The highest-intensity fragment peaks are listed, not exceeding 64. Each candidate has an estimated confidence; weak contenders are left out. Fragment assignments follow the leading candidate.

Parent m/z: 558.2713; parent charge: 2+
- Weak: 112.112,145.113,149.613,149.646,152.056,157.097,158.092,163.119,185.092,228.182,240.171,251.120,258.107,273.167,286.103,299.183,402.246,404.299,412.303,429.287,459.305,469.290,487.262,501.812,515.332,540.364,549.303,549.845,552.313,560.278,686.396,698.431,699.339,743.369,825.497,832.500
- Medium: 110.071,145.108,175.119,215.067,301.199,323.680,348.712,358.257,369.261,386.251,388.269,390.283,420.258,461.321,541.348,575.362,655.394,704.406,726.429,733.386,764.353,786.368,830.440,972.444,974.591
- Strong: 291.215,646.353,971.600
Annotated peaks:
y1	291.215
y4	646.353
tag ion	145.108
y4^2	323.680
y6	830.440
y2	420.258
b2	215.067
y5	733.386
y3	549.303
b3	286.103
y2-18	402.246
a3	258.107
Plausible peptides:
* [Acetyl]-GDAPSPEEK[iTRAQ4plex] 99%
Calculated monoisotopic mass: 1114.5264 Da
Mass error: +1.5 ppm
Matched intensity: 29%
Bond coverage: 7 of 8
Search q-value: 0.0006
Protein's organism: Mus musculus
Neutral mass: 1114.528 Da

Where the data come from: The sample material stems from Mus musculus. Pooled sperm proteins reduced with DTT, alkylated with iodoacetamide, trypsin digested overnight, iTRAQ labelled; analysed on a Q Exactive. Sample conditions: material: sperm; itraq mix: Cmtm4 knockout and wild type. The protease here was trypsin. The mass spectrometer used for acquisition was Q Exactive.